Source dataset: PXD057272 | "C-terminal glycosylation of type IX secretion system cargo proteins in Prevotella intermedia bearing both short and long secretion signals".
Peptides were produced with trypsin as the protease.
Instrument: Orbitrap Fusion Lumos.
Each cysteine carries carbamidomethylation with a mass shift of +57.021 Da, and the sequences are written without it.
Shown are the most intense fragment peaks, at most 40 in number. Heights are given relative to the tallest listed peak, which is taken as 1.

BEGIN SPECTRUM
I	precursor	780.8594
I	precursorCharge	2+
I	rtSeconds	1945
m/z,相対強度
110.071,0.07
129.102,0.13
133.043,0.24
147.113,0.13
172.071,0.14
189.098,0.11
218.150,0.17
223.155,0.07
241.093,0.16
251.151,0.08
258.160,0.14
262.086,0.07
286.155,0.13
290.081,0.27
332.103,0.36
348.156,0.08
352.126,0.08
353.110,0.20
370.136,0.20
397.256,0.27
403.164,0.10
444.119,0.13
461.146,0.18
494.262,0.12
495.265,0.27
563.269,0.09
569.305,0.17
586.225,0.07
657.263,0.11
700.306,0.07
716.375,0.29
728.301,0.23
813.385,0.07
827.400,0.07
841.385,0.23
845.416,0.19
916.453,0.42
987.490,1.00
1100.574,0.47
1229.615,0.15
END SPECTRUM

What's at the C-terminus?
That is lysine (K).

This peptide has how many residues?
Peptide length = 14 residues.

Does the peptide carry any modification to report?
Yes, modified as follows: deamidation on Q4.

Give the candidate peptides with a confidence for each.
{"GNCQ(deam)IAAEFGDHIK": 0.99}

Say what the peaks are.
110.071 (imm. H), 129.102 (y1-H2O), 133.043 (imm. C(cam)), 147.113 (y1), 172.071 (b2), 223.155 (internal-HI-CO), 251.151 (internal-HI), 262.086 (internal-CQ(deam)-CO), 290.081 (internal-CQ(deam)), 332.103 (b3), 348.156 (internal-AEF), 397.256 (y3), 403.164 (internal-CQ(deam)I), 444.119 (b4-NH3), 461.146 (b4), 569.305 (y5), 716.375 (y6), 827.400 (y7-H2O), 845.416 (y7), 916.453 (y8), 987.490 (y9), 1100.574 (y10), 1229.615 (y11)

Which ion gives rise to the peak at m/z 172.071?
At m/z 172.071: b2, corresponding to the first 2 residues (GN), charge 1+.

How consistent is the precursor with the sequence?
With a calculated m/z of 780.8592, the error comes to +0.3 ppm.

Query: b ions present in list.
b2, b3 and b4.

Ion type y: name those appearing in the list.
y1, y3, y5, y6, y7, y8, y9, y10 and y11.